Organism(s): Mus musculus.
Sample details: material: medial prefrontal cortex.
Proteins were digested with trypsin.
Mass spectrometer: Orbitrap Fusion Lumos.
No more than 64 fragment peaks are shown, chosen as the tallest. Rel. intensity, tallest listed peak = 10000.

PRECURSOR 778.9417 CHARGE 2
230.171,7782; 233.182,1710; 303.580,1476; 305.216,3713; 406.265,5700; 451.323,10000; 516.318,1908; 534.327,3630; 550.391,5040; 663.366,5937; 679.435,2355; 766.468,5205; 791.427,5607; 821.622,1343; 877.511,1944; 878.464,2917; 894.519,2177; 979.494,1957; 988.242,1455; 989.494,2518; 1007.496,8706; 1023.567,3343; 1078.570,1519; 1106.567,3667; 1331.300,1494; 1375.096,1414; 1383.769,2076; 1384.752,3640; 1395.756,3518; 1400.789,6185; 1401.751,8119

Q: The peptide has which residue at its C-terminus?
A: That is lysine (K).

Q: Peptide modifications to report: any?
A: Yes; a TMTpro tag on the N-terminus and a TMTpro tag on K8.

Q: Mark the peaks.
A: 451.32 -> y1 | 1007.50 -> b6 | 663.37 -> b3 | 406.27 -> b1 | 791.43 -> b4 | 766.47 -> y4 | 550.39 -> y2 | 305.22 -> cleaved tag | 1106.57 -> b7 | 534.33 -> b2 | 1023.57 -> y6 | 878.46 -> b5 | 989.49 -> b6-18 | 679.44 -> y3 | 894.52 -> y5 | 877.51 -> y5-17 | 516.32 -> b2-18 | 1078.57 -> a7

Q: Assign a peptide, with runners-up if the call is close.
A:
- [TMTpro]-TQEQSEVK[TMTpro] (0.90)

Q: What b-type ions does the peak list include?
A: b1, b2, b3, b4, b5, b6 and b7.

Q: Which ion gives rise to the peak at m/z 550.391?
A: At m/z 550.391: y2, corresponding to the last 2 residues (VK), charge 1+.

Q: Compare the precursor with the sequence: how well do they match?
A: Calculation gives m/z 778.9424, hence an error of -0.9 ppm.

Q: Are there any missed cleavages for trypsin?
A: No.